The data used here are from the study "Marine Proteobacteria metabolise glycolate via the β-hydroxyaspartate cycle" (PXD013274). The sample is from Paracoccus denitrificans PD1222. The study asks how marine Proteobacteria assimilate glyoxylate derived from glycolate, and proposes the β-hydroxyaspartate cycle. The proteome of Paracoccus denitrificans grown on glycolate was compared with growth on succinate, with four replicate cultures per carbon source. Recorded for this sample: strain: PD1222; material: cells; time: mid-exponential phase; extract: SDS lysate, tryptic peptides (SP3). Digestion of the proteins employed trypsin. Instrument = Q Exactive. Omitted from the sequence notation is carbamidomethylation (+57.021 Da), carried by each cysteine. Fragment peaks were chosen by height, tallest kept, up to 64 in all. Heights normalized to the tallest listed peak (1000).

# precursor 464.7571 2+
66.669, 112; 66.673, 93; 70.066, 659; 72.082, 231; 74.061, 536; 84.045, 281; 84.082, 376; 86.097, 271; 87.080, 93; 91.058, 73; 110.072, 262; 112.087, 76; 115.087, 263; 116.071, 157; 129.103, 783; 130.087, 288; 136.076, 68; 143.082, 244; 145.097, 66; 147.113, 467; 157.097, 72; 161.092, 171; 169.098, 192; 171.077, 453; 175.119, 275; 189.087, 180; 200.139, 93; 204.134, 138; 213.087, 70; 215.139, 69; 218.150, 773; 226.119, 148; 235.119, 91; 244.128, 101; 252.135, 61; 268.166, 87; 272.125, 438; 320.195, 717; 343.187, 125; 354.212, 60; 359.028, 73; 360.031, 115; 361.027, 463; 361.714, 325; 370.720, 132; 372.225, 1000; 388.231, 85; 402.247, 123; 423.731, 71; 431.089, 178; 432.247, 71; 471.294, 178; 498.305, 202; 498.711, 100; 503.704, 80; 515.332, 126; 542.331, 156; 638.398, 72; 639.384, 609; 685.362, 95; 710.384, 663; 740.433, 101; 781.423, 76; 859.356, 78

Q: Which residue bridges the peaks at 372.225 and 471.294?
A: Difference 99.069, in line with valine (V) (residue mass 99.068).

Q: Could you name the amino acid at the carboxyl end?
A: Lysine, i.e. K.

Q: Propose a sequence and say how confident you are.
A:
1) STTPAVPAGK: confident

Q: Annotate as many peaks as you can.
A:
- 70.066: imm P
- 72.082: imm V
- 74.061: imm T
- 84.082: imm K-NH3
- 129.103: y1-H2O
- 130.087: y1-NH3
- 147.113: y1
- 161.092: a2
- 169.098: internal PA
- 171.077: b2-H2O
- 189.087: b2
- 204.134: y2
- 226.119: internal PAG
- 268.166: internal PAV
- 272.125: b3-H2O
- 320.195: y7(2+)
- 354.212: y4-H2O
- 361.714: y8-H2O(2+)
- 370.720: y8(2+)
- 372.225: y4
- 471.294: y5
- 542.331: y6
- 639.384: y7
- 740.433: y8